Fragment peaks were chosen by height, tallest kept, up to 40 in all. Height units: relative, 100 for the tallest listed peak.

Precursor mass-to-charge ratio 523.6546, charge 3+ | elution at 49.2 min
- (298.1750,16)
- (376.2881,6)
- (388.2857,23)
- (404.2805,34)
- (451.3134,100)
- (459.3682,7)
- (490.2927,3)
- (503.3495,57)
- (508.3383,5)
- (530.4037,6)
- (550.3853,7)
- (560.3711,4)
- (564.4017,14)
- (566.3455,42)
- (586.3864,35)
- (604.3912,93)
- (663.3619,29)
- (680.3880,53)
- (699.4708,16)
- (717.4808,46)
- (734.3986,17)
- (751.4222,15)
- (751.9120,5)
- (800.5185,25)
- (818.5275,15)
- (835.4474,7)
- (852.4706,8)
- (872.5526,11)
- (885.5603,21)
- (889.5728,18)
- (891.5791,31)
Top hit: [+304.2071]-VVTLTANDK[+304.2071]
Match confidence: confident, 99%
Also possible: none close
Bond coverage: 8 of 8
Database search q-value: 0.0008
From protein: Transmembrane 7 superfamily member 3 (TM7SF3, Q9NS93)
Position in protein: 231-239
Taxon: Homo sapiens
Precursor neutral mass: 1567.942 Da
Stretches of unproven order: none
Matched peaks: a1 = 376.29 | b1 = 404.28 | y1 = 451.31 | b2 = 503.35 | y2 = 566.35 | b3-H2O = 586.39 | b3 = 604.39 | y3-NH3 = 663.36 | y3 = 680.39 | b4-H2O = 699.47 | b4 = 717.48 | y4-NH3 = 734.40 | y4 = 751.42 | b5-H2O = 800.52 | b5 = 818.53 | y5-NH3 = 835.45 | y5 = 852.47 | b6 = 889.57

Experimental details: The analysed material came from Homo sapiens. Peptides were produced with trypsin as the protease. Source instrument: Q Exactive.